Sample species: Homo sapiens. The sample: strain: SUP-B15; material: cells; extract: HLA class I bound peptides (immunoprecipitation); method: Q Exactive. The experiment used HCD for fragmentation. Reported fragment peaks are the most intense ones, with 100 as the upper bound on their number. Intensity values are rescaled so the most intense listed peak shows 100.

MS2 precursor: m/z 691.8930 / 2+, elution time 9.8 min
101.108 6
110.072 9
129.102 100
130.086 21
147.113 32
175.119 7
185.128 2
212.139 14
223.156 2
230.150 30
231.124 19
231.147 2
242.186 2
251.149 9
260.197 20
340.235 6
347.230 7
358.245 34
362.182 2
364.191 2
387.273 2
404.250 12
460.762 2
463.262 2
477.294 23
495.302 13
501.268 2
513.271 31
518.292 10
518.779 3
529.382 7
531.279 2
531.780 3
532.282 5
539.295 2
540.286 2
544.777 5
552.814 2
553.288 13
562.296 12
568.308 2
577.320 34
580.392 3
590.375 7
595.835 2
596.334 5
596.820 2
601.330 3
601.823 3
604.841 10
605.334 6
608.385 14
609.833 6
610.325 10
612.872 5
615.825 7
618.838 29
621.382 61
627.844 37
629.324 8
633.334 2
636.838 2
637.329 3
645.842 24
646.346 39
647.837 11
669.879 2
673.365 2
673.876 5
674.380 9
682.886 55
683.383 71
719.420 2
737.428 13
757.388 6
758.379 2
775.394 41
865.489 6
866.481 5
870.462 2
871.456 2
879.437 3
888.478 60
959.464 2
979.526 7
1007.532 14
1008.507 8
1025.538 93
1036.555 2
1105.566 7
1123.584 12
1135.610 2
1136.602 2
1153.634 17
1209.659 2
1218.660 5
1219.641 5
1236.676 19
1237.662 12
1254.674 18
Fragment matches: 101.108 [a1], 110.072 [imm(H)], 129.102 [y1-H2O], 130.086 [y1-NH3], 147.113 [y1], 212.139 [b2-H2O], 223.156 [int HL-CO], 230.150 [b2], 242.186 [y2-H2O], 251.149 [int HL], 260.197 [y2], 340.235 [b3-H2O], 347.230 [y3], 358.245 [b3], 404.250 [y4], 477.294 [b4-H2O], 495.302 [b4], 501.268 [y5-NH3], 513.271 [y9 2+], 518.292 [y5], 518.779 [b9 2+], 553.288 [b10-H2O 2+], 562.296 [b10 2+], 568.308 [y10-H2O 2+], 577.320 [y10 2+], 580.392 [a5], 590.375 [b5-H2O], 608.385 [b5], 609.833 [b11-H2O 2+], 610.325 [b11-NH3 2+], 618.838 [b11 2+], 627.844 [y11 2+], 629.324 [y6-NH3], 646.346 [y6], 682.886 [precursor-H2O 2+], 683.383 [precursor-NH3 2+], 719.420 [b6-H2O], 737.428 [b6], 757.388 [y7-H2O], 775.394 [y7], 865.489 [b7], 870.462 [y8-H2O], 871.456 [y8-NH3], 888.478 [y8], 979.526 [b8], 1007.532 [y9-H2O], 1008.507 [y9-NH3], 1025.538 [y9], 1036.555 [b9], 1105.566 [b10-H2O], 1123.584 [b10], 1136.602 [y10-NH3], 1153.634 [y10], 1218.660 [b11-H2O], 1219.641 [b11-NH3], 1236.676 [b11], 1237.662 [y11-NH3], 1254.674 [y11]
Sequences that fit:
1. KTKHLEQNGSLK (very strong)
Molecular formula: C59H103N19O19
Theoretical neutral mass: 1381.7678 Da
Backbone bonds with an ion: 11 of 11
Protein's organism: Homo sapiens
Observed mass: 1381.771 Da
Stretches of unproven order: none